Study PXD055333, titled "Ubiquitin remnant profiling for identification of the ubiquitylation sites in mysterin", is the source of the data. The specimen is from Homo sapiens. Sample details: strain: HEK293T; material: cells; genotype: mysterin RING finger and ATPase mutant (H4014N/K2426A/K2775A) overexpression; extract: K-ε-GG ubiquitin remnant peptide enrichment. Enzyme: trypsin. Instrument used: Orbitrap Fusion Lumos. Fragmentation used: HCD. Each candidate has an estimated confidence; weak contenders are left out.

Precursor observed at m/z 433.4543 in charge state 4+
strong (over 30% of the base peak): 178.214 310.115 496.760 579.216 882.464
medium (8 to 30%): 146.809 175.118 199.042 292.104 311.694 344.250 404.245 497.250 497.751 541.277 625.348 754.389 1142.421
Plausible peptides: {"HGDPGDAAQQEAK(gg)HR": "near certain"}
Modified residues: a diglycine remnant of ubiquitin on K13
Formula: C69H107N27O26
Theoretical neutral mass: 1729.7881 Da
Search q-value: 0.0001
Protein match: Programmed cell death protein 5 (PDCD5, O14737)
Protein positions: 21-35
Protein's organism: Homo sapiens
Annotation:
y1 175.118
b3-18 292.104
b3 310.115
y7-18^2+ 496.760
y7-17^2+ 497.250
y7-17^2+ iso1 497.751
y8^2+ 541.277
b6 579.216
y4 625.348
y5 754.389
y6 882.464